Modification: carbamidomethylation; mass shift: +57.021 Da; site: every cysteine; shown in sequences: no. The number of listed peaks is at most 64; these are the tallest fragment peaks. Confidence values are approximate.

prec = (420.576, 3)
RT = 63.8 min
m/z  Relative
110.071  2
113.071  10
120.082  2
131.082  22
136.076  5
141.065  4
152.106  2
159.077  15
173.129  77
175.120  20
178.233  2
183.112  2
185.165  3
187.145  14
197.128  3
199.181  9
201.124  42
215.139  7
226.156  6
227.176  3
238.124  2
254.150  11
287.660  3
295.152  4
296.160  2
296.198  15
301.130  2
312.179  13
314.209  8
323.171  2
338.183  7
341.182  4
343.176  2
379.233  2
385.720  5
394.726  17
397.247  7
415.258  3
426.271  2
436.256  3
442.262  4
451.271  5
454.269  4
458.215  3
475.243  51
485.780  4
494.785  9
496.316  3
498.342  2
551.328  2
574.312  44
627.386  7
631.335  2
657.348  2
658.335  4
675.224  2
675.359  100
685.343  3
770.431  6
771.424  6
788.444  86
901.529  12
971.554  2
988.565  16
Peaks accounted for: 175.120 = y1, 312.179 = y2, 475.243 = y3, 238.124 = y3^2, 574.312 = y4, 287.660 = y4^2, 675.359 = y5, 338.183 = y5^2, 788.444 = y6, 394.726 = y6^2, 901.529 = y7, 451.271 = y7^2, 988.565 = y8, 494.785 = y8^2, 551.328 = y9^2, 159.077 = b2, 295.152 = y2-NH3, 458.215 = y3-NH3, 657.348 = y5-H2O, 658.335 = y5-NH3, 770.431 = y6-H2O, 771.424 = y6-NH3, 385.720 = y6-H2O^2, 442.262 = y7-H2O^2, 485.780 = y8-H2O^2, 141.065 = b2-H2O, 254.150 = b3-H2O, 341.182 = b4-H2O, 454.269 = b5-H2O, 131.082 = a2, 173.129 = int IS-CO, 183.112 = int IS-H2O, 187.145 = int TI-CO, 197.128 = int TI-H2O, 199.181 = int IL-CO, 201.124 = int IS, 215.139 = int TI, 227.176 = int IL, 296.198 = int ISI-H2O, 301.130 = int YH, 314.209 = int ISI, 415.258 = int TISI, 110.071 = immonium H, 136.076 = immonium Y
Assignment: GTISILTVYHR (prob. 0.99)
Bond coverage: 9 of 10; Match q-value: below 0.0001; Observed mass: 1258.706 Da; Order not shown by the fragments: G1-T2

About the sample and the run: For digestion, trypsin was used. The fragmentation method was HCD, and the measurements were made on Orbitrap Fusion Lumos.